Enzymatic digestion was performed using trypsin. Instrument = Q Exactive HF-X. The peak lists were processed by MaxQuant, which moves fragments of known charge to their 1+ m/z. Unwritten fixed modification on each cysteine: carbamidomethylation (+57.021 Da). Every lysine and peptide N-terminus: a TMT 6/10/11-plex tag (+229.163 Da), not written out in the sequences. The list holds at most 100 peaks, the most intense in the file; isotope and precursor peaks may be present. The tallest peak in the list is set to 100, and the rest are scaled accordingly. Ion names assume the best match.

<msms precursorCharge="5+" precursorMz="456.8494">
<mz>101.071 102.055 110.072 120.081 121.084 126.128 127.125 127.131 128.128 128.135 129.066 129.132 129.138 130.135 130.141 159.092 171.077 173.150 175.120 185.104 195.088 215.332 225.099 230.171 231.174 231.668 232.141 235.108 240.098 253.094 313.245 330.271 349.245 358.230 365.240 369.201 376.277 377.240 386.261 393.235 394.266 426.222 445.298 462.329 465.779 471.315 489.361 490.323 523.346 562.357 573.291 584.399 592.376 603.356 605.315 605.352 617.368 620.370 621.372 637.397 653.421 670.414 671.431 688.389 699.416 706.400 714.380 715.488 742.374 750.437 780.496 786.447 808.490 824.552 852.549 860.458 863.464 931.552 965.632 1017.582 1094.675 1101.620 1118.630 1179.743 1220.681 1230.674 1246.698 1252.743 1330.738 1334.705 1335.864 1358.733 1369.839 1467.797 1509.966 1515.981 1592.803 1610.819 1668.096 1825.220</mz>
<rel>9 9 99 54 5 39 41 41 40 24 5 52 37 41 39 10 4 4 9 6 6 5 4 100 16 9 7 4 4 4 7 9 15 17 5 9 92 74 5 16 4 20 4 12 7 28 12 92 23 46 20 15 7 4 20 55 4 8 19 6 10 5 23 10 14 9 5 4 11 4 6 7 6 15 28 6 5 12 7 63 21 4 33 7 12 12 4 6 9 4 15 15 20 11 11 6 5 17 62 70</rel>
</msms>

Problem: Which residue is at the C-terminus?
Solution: Lysine, symbol K.

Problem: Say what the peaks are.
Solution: y1 at 376.277 | y2 at 523.346 | y3 at 670.414 | b1 at 393.235 | b3 at 605.315 | b4 at 742.374 | b6 at 1230.674 | b7 at 1358.733 | b9 at 1610.819 | b9-H2O at 1592.803 | a1 at 365.240 | a4 at 714.380 | a7 at 1330.738 | int MKQ at 617.368 | Q immonium at 101.071 | H immonium at 110.072 | F immonium at 120.081 | intact tag at 230.171 | reporter ion at 126.128 | reporter ion at 127.125 | reporter ion at 127.131 | reporter ion at 128.128 | reporter ion at 128.135 | reporter ion at 129.132 | reporter ion at 129.138 | reporter ion at 130.135 | reporter ion at 130.141 | F immonium isotope at 121.084 | intact tag isotope at 231.174

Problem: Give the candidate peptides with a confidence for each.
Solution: YPDHMKQHDFFK
Confidence: secure

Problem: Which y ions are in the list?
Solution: y1, y2 and y3.

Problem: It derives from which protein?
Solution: Green fluorescent protein (GFP, P42212, Aequorea victoria), residues 74 to 85.

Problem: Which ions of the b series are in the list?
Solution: b1, b3, b4, b6, b7 and b9.